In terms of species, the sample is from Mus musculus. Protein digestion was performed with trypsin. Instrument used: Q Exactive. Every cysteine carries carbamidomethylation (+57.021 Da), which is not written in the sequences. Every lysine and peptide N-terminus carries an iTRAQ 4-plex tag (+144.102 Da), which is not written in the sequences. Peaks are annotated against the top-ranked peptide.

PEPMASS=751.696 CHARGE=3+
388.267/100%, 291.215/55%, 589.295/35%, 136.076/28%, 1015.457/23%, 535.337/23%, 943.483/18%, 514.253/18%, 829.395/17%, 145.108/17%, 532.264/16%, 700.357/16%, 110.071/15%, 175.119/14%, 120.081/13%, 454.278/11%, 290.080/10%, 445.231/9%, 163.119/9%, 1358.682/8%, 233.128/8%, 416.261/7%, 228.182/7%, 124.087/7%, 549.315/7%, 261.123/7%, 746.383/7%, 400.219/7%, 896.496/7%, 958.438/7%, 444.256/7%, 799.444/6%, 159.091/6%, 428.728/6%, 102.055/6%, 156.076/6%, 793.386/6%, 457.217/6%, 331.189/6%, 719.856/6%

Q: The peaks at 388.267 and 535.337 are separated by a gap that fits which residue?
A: Observed 147.070, residue mass 147.068, matched to phenylalanine (F).

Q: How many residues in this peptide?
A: Residues: 17.

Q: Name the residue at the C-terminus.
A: Lysine, symbol K.

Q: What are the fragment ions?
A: 388.267 -> y2; 291.215 -> y1; 1015.457 -> b8; 535.337 -> y3; 514.253 -> b3-H2O; 829.395 -> b6; 145.108 -> cleaved tag; 532.264 -> b3; 700.357 -> b5; 120.081 -> immonium F; 290.080 -> internal CE; 445.231 -> b2; 958.438 -> b7; 159.091 -> immonium W; 102.055 -> immonium E; 331.189 -> b1

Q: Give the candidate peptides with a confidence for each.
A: WNSPAEEGLSDCEVFPK, probability 0.99

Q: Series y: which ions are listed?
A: y1, y2 and y3.

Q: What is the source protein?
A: Heat shock 70 kDa protein 4 (Hspa4, Q61316), residues 406 to 422.